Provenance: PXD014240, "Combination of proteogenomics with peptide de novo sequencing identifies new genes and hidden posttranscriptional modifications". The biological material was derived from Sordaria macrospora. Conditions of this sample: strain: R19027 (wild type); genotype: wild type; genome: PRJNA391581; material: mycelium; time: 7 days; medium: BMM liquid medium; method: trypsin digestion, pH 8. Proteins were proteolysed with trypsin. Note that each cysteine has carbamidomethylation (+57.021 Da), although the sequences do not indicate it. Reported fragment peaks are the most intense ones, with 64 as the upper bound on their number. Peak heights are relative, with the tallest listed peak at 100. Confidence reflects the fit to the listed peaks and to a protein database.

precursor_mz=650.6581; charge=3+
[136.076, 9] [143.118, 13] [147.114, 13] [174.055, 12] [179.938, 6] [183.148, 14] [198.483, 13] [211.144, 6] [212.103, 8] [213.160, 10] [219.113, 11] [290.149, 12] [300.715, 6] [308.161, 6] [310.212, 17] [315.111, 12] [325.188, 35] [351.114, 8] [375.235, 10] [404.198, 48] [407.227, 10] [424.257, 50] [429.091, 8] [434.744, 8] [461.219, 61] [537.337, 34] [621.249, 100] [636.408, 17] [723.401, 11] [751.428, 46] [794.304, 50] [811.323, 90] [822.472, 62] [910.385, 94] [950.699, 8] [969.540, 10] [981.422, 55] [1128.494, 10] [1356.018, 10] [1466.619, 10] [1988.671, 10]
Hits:
- NPIVIVDAFAVW(kyn)CGPCK (prob. 90%)
Formula: C88H136N22O24S2; Theoretical neutral mass: 1948.9539 Da; Precursor mass error: -0.7 ppm; Bond coverage: 14 of 16; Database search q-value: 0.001; Organism: Sordaria macrospora; Residues the ladder does not order: N1-P2, P15-C16
Ions assigned:
  147.114 y1
  183.148 int PI-CO
  211.144 int PI
  212.103 b2
  213.160 int IV
  219.113 int AF
  290.149 int VW(kyn)
  308.161 b3-NH3
  310.212 int PIV
  315.111 int CGP
  325.188 b3
  351.114 int W(kyn)C
  404.198 y3
  407.227 b4-NH3
  424.257 b4
  461.219 y4
  537.337 b5
  621.249 y5
  636.408 b6
  751.428 b7
  794.304 y6-NH3
  811.323 y6
  822.472 b8
  910.385 y7
  969.540 b9
  981.422 y8
  1128.494 y9